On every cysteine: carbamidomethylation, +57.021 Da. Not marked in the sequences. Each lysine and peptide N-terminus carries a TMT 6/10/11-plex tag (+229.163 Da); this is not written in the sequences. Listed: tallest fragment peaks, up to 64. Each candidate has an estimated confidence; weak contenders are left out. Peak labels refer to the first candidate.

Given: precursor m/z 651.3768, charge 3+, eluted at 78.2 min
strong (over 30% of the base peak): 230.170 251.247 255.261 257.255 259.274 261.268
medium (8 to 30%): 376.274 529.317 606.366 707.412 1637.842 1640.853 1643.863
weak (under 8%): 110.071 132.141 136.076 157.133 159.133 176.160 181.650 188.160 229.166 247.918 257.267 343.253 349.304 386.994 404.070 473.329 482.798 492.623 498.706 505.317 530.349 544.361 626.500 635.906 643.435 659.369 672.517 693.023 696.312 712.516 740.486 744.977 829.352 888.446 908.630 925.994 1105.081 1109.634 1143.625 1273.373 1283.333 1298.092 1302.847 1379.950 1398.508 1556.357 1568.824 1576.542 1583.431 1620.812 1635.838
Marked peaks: 376.274 is y1 +K | 505.317 is y2 +E | 606.366 is y3 +T | 707.412 is y4 +T | 343.253 is b1 +L | 529.317 is b3 +AD | 888.446 is b6 +ETE | 230.170 is tag ion
ID: LADETEKTTEK [0.90]
Formula: C76[13C]12H149N16[15N]3O29
Calculated monoisotopic mass: 1951.1082 Da
Species: Mytilus galloprovincialis
Measured neutral mass: 1951.109 Da

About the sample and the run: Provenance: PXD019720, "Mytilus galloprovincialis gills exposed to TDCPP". The sample was sourced from Mytilus galloprovincialis. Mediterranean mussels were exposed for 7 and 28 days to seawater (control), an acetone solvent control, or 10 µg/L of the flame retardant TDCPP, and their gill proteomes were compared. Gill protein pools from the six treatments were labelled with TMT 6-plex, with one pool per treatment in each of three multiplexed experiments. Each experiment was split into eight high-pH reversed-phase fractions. Sample details: run type: fraction series; material: gills; mixed conditions: control, solvent control (acetone) and TDCPP 10 µg/L at 7 and 28 days; extract: high pH reversed-phase peptide fraction; fraction: fraction 3. Cleaved with trypsin. The peptides were measured on LTQ Orbitrap Elite.